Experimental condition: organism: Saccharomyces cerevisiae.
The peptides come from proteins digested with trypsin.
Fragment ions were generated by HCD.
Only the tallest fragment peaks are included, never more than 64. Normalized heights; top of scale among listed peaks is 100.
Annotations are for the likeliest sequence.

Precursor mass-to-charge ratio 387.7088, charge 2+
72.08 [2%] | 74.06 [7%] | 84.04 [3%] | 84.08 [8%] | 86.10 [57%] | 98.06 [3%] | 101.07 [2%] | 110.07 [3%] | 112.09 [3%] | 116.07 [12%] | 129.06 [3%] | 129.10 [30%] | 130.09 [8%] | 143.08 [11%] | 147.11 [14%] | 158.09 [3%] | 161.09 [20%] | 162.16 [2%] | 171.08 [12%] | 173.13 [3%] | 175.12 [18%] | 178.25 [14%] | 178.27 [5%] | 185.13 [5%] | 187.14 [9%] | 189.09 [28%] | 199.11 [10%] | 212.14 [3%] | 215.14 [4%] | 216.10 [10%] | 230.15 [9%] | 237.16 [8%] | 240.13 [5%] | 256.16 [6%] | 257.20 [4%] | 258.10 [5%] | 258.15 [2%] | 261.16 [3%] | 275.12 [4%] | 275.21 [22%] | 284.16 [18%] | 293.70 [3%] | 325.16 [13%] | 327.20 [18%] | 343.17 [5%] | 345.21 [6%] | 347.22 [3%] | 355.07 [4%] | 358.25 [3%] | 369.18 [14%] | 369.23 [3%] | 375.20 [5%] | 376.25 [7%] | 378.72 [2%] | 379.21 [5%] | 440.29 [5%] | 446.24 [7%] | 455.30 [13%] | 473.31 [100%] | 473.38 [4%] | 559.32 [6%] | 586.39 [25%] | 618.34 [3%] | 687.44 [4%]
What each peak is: y1 +K 147.11, y2 +N 261.16, y3 +N 375.20, y4 +A 446.24, y5 +L 559.32, b2 +TN 216.10, y1-H2O 129.10, y1-NH3 130.09, a1 74.06, K-NH3 immonium 84.08, L/I immonium 86.10
Call: TNLANNK (prob. 95%)
Mods: none
Molecular formula: C31H55N11O12
Share of listed intensity explained: 24%
Bonds covered: 5 of 6
Neutral mass: 773.403 Da
Order not fixed by the main ion series: T1-N2